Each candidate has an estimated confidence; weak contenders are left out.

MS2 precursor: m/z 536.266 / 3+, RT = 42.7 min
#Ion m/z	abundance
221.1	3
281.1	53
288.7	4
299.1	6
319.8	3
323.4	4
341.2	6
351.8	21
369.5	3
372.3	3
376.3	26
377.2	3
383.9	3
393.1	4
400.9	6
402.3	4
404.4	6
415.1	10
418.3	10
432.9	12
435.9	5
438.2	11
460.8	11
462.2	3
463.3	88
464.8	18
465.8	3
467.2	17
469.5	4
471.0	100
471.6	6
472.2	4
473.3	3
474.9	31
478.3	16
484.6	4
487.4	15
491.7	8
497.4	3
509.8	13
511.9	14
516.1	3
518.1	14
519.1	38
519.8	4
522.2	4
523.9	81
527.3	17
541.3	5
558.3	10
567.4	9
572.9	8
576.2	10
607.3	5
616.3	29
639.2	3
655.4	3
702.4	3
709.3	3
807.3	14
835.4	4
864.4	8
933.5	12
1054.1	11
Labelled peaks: 376.3: y1; 463.3: y2; 576.2: y3; 288.7: y3++; 372.3: y4++; 400.9: y5++; 484.6: y7++; 639.2: b3; 807.3: b5; 864.4: b6; 432.9: b6++; 572.9: b8++; 558.3: y3-H2O; 323.4: y4-H3PO4++; 702.4: y5-H3PO4; 351.8: y5-H3PO4++; 435.9: y7-H3PO4++; 519.1: y8-H3PO4++; 541.3: b3-H3PO4; 709.3: b5-H3PO4; 383.9: b6-H3PO4++; 933.5: b7-H3PO4; 467.2: b7-H3PO4++; 523.9: b8-H3PO4++; 567.4: b9-H3PO4++; 377.2: y1 M+1
Candidate peptides: {"(tmt)-ELS(ph)PAGS(ph)ISK(tmt)": "99%"}
PTMs: a TMT 6/10/11-plex tag on the N-terminus, phosphorylation on S3, phosphorylation on S7 and a TMT 6/10/11-plex tag on K10
Elemental formula: C58[13C]8H115N13[15N]2O26P2
Backbone bonds with an ion: 6 of 9
From protein: Poly(A)-specific ribonuclease PARN (PARN, O95453)
Species: Homo sapiens

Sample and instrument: Species sampled: Homo sapiens. The sample: strain: HEK293T; material: cells; extract: phosphopeptide enrichment (Fe-NTA); fraction: 4. Digestion of the proteins employed trypsin. The peptide ions were fragmented by CID; the mass spectrometer was Orbitrap Fusion Lumos. The fragment scans are low resolution (about ±0.5 m/z).